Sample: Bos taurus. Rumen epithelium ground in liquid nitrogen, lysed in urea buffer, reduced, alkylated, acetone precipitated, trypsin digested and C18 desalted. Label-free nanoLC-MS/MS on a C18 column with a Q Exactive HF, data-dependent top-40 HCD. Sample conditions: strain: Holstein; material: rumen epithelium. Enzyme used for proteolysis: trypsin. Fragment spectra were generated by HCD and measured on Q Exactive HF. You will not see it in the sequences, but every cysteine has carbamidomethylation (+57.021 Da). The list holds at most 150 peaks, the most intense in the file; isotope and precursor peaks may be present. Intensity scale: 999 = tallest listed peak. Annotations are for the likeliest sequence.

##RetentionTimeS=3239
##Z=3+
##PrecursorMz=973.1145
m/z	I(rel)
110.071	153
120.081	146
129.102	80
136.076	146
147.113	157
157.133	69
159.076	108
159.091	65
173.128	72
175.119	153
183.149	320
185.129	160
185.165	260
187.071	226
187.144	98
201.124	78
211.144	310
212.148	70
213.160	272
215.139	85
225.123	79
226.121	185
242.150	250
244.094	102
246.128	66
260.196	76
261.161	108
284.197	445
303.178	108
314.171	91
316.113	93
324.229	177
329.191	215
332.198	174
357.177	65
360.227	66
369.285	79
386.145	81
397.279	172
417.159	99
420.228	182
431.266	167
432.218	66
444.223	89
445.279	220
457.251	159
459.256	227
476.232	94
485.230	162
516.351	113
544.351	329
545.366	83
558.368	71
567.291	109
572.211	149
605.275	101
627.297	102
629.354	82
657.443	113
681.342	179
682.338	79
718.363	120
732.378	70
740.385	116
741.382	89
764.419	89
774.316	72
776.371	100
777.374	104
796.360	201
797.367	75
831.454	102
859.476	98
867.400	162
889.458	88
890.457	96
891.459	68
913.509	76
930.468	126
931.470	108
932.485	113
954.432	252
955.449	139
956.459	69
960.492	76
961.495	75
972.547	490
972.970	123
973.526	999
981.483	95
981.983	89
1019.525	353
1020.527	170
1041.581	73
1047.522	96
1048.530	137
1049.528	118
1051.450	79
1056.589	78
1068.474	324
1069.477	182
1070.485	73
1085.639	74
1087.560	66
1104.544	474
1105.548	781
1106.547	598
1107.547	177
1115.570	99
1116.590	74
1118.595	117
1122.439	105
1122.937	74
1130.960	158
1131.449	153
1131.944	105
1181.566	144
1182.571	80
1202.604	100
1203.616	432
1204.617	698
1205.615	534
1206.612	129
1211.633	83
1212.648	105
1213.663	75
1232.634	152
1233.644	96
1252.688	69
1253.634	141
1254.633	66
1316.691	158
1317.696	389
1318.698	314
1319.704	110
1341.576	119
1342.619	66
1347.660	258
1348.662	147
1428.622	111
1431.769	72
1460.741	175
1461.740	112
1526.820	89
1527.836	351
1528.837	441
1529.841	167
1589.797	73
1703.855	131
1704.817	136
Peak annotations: imm F 120.081, y1-H2O+ 129.102, y1+ 147.113, a2+ 185.165, b2+ 213.160, y2+ 260.196, b3+ 284.197, internal ALF 332.198, a4+ 369.285, b4+ 397.279, y3+ 420.228, internal IALF 445.279, a5+ 516.351, b5+ 544.351, y4+ 567.291, internal PQCGE 572.211, b6+ 657.443, y5+ 681.342, y6+ 796.360, y6+ isotope 797.367, y7+ 867.400, y8+ 954.432, y9-NH3+ 1051.450, y9+ 1068.474, y9+ isotope 1069.477, y9+ 2nd isotope 1070.485, y19-NH3++ 1122.439, y19-NH3++ isotope 1122.937, y19++ 1130.960, y10+ 1181.566, y10+ isotope 1182.571, y11+ 1341.576, y12+ 1428.622
Best hit: VIALFLPQCGECTSCLNSADNFCIK
Confidence: 0.99
Other contenders: -
Modifications: only the fixed ones | Elemental formula: C124H197N33O40S4 | Calculated mass: 2916.3278 Da | Error: -2.1 ppm | Share of listed intensity explained: 22% | Source protein: Alcohol dehydrogenase 6 (class V) (ADH6, A0ABI0P400) | Protein positions: 92-116 | Species: Bos taurus | Observed mass: 2916.322 Da